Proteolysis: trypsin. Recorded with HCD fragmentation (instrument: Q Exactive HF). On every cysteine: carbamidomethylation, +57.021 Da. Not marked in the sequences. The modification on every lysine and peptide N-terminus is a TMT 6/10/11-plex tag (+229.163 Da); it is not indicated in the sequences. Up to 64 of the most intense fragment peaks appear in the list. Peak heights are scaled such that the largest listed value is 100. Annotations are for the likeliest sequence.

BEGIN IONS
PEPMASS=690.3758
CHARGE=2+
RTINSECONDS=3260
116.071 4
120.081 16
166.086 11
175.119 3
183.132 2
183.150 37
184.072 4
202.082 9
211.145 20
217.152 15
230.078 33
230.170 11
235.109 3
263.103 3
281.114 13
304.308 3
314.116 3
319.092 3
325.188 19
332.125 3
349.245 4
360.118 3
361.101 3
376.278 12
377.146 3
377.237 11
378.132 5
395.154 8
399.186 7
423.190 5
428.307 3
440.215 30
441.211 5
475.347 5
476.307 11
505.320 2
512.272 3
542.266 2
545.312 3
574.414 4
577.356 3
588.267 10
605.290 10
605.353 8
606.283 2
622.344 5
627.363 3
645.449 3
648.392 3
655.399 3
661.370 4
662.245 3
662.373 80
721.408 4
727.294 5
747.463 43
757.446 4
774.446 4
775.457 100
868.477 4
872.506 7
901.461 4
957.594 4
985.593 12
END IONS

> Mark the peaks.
[(120.081, "imm(F)"), (166.086, "y(1)"), (183.150, "internal LP-CO"), (202.082, "internal ND-CO"), (211.145, "internal LP"), (230.078, "internal ND"), (230.170, "tag ion"), (263.103, "y(2)-H2O"), (281.114, "y(2)"), (325.188, "internal PIN"), (349.245, "a(1)"), (377.146, "y(3)-H2O"), (377.237, "b(1)"), (378.132, "y(3)-NH3"), (395.154, "y(3)"), (440.215, "internal PIND"), (476.307, "b(2)"), (577.356, "a(3)"), (588.267, "y(5)-NH3"), (605.290, "y(5)"), (605.353, "b(3)"), (662.373, "b(4)"), (747.463, "a(5)"), (757.446, "b(5)-H2O"), (775.457, "b(5)"), (872.506, "b(6)"), (957.594, "a(7)"), (985.593, "b(7)")]

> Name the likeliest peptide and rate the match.
FVEGLPINDF 0.99

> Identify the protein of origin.
Malate dehydrogenase, cytoplasmic (Mdh1, O88989), residues 299 to 308.